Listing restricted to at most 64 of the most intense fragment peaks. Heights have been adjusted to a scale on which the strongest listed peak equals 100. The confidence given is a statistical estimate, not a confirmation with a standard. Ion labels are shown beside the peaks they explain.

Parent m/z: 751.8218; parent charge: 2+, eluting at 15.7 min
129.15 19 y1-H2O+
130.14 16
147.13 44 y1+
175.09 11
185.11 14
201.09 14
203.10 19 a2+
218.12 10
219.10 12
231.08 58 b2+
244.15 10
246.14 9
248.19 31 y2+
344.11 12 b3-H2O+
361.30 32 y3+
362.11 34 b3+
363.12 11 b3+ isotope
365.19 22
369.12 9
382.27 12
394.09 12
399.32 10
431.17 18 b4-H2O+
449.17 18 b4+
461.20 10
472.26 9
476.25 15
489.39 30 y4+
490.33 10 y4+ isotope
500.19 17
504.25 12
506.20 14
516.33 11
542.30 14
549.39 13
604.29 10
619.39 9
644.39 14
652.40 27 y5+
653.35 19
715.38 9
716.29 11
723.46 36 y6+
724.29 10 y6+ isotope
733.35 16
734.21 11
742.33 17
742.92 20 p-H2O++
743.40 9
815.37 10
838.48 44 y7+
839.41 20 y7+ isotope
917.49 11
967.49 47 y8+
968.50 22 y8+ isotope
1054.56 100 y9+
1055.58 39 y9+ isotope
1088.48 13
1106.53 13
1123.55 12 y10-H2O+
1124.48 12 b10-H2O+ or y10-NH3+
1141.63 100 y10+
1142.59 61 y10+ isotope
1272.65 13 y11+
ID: DDMSSEDAYQITK - confident
Modified residues: none
Elemental formula: C61H95N15O27S
Matched intensity: 67%
Taxon: Nitrosopumilus maritimus

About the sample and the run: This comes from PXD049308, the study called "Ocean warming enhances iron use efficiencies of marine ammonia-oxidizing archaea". Sampled organism(s): Nitrosopumilus maritimus SCM1. Sample conditions: strain: SCM1; material: whole cells; medium: trace metal clean medium with 1 mM ammonia. Digest: trypsin. Spectra from Orbitrap Fusion. Low-resolution MS/MS; allow 0.5 m/z on fragment masses.